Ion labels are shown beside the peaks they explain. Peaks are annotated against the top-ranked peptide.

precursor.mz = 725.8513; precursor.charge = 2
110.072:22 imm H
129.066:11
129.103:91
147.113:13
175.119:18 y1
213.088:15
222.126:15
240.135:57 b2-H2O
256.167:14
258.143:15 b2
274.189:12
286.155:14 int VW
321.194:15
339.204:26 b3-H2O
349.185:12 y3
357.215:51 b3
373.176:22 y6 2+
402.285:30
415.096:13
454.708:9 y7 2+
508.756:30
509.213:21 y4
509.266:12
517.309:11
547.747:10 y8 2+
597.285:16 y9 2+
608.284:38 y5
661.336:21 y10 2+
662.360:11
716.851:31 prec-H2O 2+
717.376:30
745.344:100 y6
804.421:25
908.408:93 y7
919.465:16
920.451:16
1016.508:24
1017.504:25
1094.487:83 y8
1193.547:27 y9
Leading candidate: EKVWYHVC(cam)SSR
How sure: very strong
Also possible: none
Monoisotopic mass: 1449.6823 Da
Matched intensity: 61%
Source protein: ATP-dependent RNA helicase DDX1 (DDX1, Q92499)
Protein's organism: Homo sapiens
Measured neutral mass: 1449.688 Da
Residues whose order the peaks leave open: none

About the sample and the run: The sample derives from Homo sapiens. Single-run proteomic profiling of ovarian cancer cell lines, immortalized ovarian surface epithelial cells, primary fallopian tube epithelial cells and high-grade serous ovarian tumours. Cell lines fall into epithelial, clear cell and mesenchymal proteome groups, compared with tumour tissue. Experimental condition: material: cell line; strain: IOSE397. The peptides come from proteins digested with trypsin. The fragmentation method was HCD.